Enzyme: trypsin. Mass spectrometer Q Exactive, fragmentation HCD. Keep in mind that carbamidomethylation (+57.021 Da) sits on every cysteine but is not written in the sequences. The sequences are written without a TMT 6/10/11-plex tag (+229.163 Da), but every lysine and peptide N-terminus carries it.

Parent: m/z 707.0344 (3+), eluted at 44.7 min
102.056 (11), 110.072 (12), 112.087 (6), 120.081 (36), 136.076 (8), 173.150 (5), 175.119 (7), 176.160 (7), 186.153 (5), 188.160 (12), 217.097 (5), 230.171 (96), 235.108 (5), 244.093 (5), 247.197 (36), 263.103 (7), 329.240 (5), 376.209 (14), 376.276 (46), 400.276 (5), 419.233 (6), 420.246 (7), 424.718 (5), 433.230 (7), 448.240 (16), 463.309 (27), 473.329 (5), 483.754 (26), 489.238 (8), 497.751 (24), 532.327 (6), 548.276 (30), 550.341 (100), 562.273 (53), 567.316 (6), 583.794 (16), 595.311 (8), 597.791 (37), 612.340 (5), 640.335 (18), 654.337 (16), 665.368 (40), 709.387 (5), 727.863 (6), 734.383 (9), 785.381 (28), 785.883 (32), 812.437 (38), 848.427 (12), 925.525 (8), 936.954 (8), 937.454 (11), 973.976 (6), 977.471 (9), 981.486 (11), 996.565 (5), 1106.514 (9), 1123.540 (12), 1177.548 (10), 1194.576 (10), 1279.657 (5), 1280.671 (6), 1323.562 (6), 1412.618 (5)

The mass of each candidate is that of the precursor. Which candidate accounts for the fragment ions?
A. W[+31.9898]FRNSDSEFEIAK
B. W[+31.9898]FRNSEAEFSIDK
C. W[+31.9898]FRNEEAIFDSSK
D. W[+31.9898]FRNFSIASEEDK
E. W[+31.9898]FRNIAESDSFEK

Option C.

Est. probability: 90%
Interpreted peaks: 102.056 = immonium E; 112.087 = immonium R-NH3; 120.081 = immonium F; 230.171 = whole tag; 235.108 = int FD-CO; 244.093 = int NE; 263.103 = int FD; 376.209 = b3++; 376.276 = y1; 420.246 = a1; 424.718 = b4-NH3++; 433.230 = b4++; 448.240 = b1; 463.309 = y2; 489.238 = b5-NH3++; 497.751 = b5++; 532.327 = y3-H2O; 550.341 = y3; 562.273 = b6++; 567.316 = a2; 595.311 = b2; 597.791 = b7++; 654.337 = b8++; 665.368 = y4; 727.863 = b9++; 734.383 = b3-NH3; 785.381 = b10++; 785.883 = b10++ isotope; 812.437 = y5; 848.427 = b4-NH3; 925.525 = y6; 977.471 = b5-NH3; 996.565 = y7; 1106.514 = b6-NH3; 1123.540 = b6; 1177.548 = b7-NH3; 1194.576 = b7